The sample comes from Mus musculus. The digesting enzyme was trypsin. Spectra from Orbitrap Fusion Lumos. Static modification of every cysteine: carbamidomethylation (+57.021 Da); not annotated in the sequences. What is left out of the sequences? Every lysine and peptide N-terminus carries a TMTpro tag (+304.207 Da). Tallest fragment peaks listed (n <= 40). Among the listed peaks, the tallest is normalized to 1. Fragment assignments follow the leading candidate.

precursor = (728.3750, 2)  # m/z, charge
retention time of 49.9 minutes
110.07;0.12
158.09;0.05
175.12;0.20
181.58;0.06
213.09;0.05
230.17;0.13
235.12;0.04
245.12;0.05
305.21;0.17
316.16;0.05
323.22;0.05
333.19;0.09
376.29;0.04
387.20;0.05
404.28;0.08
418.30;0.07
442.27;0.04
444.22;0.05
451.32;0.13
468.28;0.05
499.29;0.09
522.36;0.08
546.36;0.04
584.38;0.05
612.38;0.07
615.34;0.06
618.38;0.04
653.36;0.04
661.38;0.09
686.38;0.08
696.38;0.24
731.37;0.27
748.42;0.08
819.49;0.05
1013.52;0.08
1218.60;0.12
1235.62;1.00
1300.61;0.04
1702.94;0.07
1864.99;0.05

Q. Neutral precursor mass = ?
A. 1454.735 Da, obtained as 2 × (m/z − 1.00728).

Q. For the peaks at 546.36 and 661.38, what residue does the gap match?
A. The residue matching the gap of 115.02 is aspartate (D), residue mass 115.03.

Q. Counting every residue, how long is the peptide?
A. Peptide length = 10 residues.

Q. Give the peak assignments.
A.
175.12,y1 +R
333.19,y3 +AS
418.30,b1 +L
546.36,b2 +Q
661.38,b3 +D
748.42,b4 +S
158.09,y1-NH3
245.12,y2-NH3
316.16,y3-NH3
444.22,y4-H2O
731.37,y7-CH4SO
696.38,precursor-CH4SO++
305.21,intact tag

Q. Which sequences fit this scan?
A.
1. LQDSVM[+15.9949]EASR, 99%